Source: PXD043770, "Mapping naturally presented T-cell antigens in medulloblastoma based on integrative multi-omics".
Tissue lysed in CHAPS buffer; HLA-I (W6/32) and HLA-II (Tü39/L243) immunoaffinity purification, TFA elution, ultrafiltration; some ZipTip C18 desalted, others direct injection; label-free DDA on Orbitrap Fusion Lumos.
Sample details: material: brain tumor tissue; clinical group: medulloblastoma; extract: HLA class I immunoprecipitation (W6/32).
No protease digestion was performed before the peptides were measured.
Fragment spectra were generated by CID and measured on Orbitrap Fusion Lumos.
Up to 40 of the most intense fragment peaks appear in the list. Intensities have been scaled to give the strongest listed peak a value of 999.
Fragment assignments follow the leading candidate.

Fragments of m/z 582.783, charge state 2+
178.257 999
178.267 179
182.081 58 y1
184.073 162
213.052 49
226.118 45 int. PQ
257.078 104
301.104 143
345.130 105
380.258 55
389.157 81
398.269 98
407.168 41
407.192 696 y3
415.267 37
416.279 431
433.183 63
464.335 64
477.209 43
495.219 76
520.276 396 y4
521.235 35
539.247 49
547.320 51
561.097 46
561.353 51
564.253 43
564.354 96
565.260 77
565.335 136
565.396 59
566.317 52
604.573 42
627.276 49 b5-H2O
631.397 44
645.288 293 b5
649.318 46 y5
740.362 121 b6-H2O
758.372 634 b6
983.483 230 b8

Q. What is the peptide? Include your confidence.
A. EVTWELPQY
Probability: 99%
Close rivals: none

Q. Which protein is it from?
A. Formin-binding protein 4 (FNBP4, Q8N3X1), residues 240 to 248.